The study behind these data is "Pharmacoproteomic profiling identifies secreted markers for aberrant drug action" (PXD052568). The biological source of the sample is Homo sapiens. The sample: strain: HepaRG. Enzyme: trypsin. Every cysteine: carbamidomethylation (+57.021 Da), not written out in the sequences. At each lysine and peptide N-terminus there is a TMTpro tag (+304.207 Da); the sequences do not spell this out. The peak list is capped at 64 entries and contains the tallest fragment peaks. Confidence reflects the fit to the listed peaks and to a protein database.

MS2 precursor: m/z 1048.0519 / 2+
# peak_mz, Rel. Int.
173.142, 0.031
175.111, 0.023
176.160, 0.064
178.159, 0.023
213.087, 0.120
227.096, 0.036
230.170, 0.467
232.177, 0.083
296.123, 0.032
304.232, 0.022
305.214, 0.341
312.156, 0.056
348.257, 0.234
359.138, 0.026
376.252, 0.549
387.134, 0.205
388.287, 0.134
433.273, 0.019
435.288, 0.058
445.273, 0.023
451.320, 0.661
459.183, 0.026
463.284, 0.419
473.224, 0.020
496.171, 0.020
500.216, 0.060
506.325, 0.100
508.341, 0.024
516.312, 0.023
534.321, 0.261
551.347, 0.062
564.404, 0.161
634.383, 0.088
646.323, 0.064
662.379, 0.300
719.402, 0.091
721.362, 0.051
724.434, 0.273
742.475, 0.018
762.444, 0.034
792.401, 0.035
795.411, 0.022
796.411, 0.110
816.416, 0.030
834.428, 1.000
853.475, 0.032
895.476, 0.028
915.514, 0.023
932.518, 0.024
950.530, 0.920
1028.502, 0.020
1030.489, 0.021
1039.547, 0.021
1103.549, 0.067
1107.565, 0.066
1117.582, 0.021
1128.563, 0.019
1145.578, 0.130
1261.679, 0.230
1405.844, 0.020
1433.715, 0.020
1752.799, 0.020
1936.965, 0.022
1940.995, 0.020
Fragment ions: int(DP) at 213.09 | intact tag at 305.21 | int(PDV) at 312.16 | a1 at 348.26 | b1 at 376.25 | int(PEC) at 387.13 | a2 at 435.29 | b2-H2O at 445.27 | y1 at 451.32 | b2 at 463.28 | int(PECL) at 500.22 | a3 at 506.33 | b3-H2O at 516.31 | b3 at 534.32 | y2 at 564.40 | a4 at 634.38 | b4 at 662.38 | b5 at 719.40 | y3 at 724.43 | b6-H2O at 816.42 | b6 at 834.43 | y4 at 853.48 | y5-H2O at 932.52 | y5 at 950.53 | b8-H2O at 1028.50 | precursor-NH3(2+) at 1039.55 | a9 at 1117.58 | b9 at 1145.58 | y8 at 1261.68 | y10 at 1433.72
Ranked matches:
1. ASAQGDPDVPECLK (0.99)
Mods: only the fixed ones | Bonds covered: 11 of 13 | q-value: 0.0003 | Protein match: E3 ubiquitin-protein ligase UBR4 (UBR4, Q5T4S7) | Protein's organism: Homo sapiens | Precursor neutral mass: 2094.089 Da